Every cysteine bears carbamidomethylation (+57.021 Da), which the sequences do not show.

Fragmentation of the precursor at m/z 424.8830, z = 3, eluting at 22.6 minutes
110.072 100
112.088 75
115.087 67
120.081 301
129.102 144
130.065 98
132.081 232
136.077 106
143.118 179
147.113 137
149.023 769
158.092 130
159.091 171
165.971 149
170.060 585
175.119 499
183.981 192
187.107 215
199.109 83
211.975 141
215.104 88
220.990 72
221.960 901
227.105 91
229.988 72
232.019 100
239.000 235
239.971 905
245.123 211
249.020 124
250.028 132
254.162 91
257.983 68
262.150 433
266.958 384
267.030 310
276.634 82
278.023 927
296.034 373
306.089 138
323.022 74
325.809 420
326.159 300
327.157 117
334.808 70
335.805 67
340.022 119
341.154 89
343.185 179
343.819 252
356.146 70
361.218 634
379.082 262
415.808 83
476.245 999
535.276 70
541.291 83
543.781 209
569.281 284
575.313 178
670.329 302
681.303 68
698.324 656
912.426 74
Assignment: WRPEEVDVSR
Conf.: 99%
Formula: C55H85N17O18
Matched intensity: 36%
Measured neutral mass: 1271.627 Da
Specificity: one end was not made by the enzyme
Peak annotations: 112.088: imm R-NH3; 158.092: y1-NH3; 159.091: imm W; 175.119: y1; 245.123: y2-NH3; 262.150: y2; 276.634: b4-NH3^2; 326.159: b2-NH3; 341.154: b5-NH3^2; 343.185: b2; 356.146: int PEE; 361.218: y3; 476.245: y4; 543.781: y9^2; 569.281: b4; 575.313: y5; 670.329: a5; 681.303: b5-NH3; 698.324: b5; 912.426: b7

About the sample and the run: Protease used: trypsin. Run on Q Exactive, fragmented with HCD.